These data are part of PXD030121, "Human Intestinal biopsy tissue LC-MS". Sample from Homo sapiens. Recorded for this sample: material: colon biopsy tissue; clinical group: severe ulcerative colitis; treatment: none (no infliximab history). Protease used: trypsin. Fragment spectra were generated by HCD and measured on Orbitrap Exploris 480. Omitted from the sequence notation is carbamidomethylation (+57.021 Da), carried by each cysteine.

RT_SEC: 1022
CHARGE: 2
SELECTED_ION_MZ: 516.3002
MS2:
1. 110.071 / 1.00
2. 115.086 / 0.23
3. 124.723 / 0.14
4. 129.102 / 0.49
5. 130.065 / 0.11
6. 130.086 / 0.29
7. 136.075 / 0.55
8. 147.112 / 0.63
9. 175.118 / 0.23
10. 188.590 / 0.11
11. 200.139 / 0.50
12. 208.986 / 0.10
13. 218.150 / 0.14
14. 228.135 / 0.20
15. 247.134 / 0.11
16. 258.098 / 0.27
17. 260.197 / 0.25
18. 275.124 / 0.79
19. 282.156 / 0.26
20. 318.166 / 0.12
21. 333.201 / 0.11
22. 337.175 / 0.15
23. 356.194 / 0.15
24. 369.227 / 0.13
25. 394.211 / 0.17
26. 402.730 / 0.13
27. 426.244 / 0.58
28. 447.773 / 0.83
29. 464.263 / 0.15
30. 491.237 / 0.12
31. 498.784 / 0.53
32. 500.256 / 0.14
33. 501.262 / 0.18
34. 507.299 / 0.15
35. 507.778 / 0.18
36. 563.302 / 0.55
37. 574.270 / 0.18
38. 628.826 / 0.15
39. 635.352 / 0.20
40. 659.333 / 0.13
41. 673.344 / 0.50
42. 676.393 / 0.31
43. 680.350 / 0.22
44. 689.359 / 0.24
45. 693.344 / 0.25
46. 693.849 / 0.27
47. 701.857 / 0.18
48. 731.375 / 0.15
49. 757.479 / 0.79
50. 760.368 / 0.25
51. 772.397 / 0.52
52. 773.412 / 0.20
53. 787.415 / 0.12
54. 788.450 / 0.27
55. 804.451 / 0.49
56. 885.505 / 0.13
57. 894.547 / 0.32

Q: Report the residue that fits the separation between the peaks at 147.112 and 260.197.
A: The separation is 113.085, consistent with leucine or isoleucine (L/I) at residue mass 113.084.

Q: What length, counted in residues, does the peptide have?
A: The peptide is 9 residues long.

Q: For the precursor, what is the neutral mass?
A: 1030.586 Da, the result of (m/z minus 1.00728) times 2.

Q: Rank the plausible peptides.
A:
- HHGLEVVIK, confident

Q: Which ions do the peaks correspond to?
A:
110.071 Imm-H
129.102 y(1)-H2O
130.086 y(1)-NH3
147.112 y(1)
247.134 a(2)
260.197 y(2)
275.124 b(2)
337.175 b(6)(2+)
447.773 y(8)(2+)
507.299 precursor-H2O(2+)
574.270 b(5)
673.344 b(6)
757.479 y(7)
772.397 b(7)
885.505 b(8)
894.547 y(8)

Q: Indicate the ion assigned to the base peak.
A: m/z 110.071 = Imm-H; the immonium ion of histidine.